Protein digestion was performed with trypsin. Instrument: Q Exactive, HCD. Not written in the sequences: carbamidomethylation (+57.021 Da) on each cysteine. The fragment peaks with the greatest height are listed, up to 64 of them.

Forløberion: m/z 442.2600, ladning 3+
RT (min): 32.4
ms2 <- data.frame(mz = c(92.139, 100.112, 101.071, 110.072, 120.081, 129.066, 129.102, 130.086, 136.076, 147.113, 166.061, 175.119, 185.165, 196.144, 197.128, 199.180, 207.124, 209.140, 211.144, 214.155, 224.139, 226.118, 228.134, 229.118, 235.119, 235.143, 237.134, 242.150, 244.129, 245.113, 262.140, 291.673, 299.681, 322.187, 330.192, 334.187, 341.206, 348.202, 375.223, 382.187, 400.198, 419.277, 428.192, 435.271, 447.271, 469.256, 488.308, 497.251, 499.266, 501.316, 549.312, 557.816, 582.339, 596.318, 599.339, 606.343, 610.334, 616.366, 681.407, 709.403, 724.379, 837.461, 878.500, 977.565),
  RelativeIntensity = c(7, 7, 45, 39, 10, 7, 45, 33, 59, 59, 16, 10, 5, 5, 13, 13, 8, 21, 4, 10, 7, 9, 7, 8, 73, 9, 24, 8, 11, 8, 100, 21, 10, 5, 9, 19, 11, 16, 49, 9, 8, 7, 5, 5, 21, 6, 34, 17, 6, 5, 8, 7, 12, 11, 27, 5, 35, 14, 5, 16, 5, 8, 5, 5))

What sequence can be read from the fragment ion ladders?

A precursor at m/z 442.2600 with charge 3+ means a neutral mass of 1323.758 Da.

y fragments, read from the C-terminus, starting with one water and one proton (19.018):
y1 147.113: +128.095 = K
y2 262.140: +115.027 = D
y3 375.223: +113.083 = L/I
y4 488.308: +113.085 = L/I
y5 616.366: +128.058 = Q
y7 878.500: +262.134 = a gap that fits V + Y (order open)
y8 977.565: +99.065 = V
Difference between MH+ and the last y ion: 347.20 = a stretch of undetermined residues

The b series goes from the N-terminus, and its starting value is a proton (1.007):
b2 211.144: +210.137 = a gap that fits L/I + P (order open)
b3 348.202: +137.058 = H
b4 447.271: +99.069 = V
b5 610.334: +163.063 = Y
b6 709.403: +99.069 = V
b7 837.461: +128.058 = Q

Combined: <gap 210.137>HVYVQLLDK. These steps give only the mass of each gap. Any L could be I.

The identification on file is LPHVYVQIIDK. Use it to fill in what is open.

210.137: LP, 210.137 by calculation
The whole peptide comes to 1323.755 Da, against 1323.758 measured.

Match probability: 99%
Peak annotations: 147.113 -> y1, 262.140 -> y2, 375.223 -> y3, 488.308 -> y4, 616.366 -> y5, 878.500 -> y7, 977.565 -> y8, 557.816 -> y9^2, 606.343 -> y10^2, 211.144 -> b2, 348.202 -> b3, 447.271 -> b4, 224.139 -> b4^2, 610.334 -> b5, 709.403 -> b6, 837.461 -> b7, 129.102 -> y1-H2O, 130.086 -> y1-NH3, 244.129 -> y2-H2O, 245.113 -> y2-NH3, 599.339 -> y5-NH3, 299.681 -> y5-H2O^2, 330.192 -> b3-H2O, 419.277 -> a4, 582.339 -> a5, 681.407 -> a6, 207.124 -> int(PH-CO), 209.140 -> int(HV-CO), 214.155 -> int(QI-CO), 228.134 -> int(VQ), 229.118 -> int(ID), 235.119 -> int(PH), 237.134 -> int(HV), 242.150 -> int(QI), 334.187 -> int(PHV), 400.198 -> int(HVY), 497.251 -> int(PHVY), 499.266 -> int(HVYV), 596.318 -> int(PHVYV), 724.379 -> int(PHVYVQ), 101.071 -> imm Q, 110.072 -> imm H, 136.076 -> imm Y